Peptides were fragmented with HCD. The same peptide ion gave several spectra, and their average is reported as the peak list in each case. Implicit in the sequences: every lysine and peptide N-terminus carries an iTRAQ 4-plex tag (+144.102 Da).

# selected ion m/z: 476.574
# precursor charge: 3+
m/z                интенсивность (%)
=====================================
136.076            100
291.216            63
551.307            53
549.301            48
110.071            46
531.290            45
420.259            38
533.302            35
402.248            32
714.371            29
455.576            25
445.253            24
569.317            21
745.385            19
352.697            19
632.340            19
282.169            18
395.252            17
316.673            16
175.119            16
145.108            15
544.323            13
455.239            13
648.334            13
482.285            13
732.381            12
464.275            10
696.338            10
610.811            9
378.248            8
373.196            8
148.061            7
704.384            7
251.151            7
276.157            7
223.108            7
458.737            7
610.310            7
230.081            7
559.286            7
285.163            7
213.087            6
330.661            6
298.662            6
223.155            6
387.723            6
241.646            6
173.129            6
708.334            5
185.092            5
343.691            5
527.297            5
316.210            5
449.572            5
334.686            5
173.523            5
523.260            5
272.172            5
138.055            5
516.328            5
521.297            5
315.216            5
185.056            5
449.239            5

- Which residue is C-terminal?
  Lysine, written K.

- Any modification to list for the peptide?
  Yes, the following: oxidation on M6.

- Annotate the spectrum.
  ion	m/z
y1	291.216
y2	420.259
y3	549.301
y4	696.338
b1	282.169
b2	395.252
b3	482.285
b3++	241.646
b4	569.317
b4++	285.163
b5	732.381
y2-H2O	402.248
y3-H2O	531.290
y4-CH4SO	632.340
b3-H2O	464.275
b4-H2O	551.307
b4-H2O++	276.157
b5-H2O	714.371
a5	704.384
prec-CH4SO+++	455.239
H immonium	110.071
Y immonium	136.076
cleaved tag	145.108

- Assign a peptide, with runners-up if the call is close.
  HLSSYM[Oxidation]EEK
Conf.: high, 99%